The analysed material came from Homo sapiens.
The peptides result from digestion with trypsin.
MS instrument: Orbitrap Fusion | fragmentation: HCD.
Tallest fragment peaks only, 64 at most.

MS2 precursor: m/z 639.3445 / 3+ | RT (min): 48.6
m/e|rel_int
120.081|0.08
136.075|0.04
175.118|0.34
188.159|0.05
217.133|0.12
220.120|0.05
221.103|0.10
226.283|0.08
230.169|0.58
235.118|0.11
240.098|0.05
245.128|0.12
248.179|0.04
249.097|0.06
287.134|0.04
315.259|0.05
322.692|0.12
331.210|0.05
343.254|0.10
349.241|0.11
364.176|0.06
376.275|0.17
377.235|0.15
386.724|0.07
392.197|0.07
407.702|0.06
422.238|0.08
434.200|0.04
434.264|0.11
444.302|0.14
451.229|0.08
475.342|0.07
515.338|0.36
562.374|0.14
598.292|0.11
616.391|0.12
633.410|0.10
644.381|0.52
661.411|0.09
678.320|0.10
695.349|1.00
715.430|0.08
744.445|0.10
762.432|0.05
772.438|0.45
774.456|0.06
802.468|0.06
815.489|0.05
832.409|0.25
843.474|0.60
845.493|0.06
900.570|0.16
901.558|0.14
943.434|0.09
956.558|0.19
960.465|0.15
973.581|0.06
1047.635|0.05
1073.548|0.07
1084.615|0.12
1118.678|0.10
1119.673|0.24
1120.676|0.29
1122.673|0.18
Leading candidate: [TMT6plex]-LTAEQALQHPFFER
Reliability: 0.99
Other possibilities: none close
Mods: a TMT 6/10/11-plex tag on the N-terminus | Chemical formula: C85[13C]4H135N22[15N]O24 | Precursor error: -2.0 ppm | Intensity explained: 64% | Cleavages seen: 12 of 13 | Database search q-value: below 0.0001 | Source protein: Phosphorylase b kinase gamma catalytic chain, liver/testis isoform (PHKG2, P15735) | Residues: 280-293 | Order not shown by the fragments: F12-E13
Ions assigned:
m/z 175.118: y1
m/z 451.229: y3
m/z 598.292: y4
m/z 695.349: y5
m/z 832.409: y6
m/z 960.465: y7
m/z 1073.548: y8
m/z 343.254: b1
m/z 444.302: b2
m/z 515.338: b3
m/z 644.381: b4
m/z 772.438: b5
m/z 843.474: b6
m/z 956.558: b7
m/z 1084.615: b8
m/z 287.134: y2-NH3
m/z 434.200: y3-NH3
m/z 678.320: y5-NH3
m/z 407.702: y6-H2O++
m/z 943.434: y7-NH3
m/z 315.259: a1
m/z 744.445: a5
m/z 217.133: int. PF-CO
m/z 235.118: int. HP
m/z 245.128: int. PF
m/z 392.197: int. PFF
m/z 120.081: immonium F
m/z 230.169: cleaved tag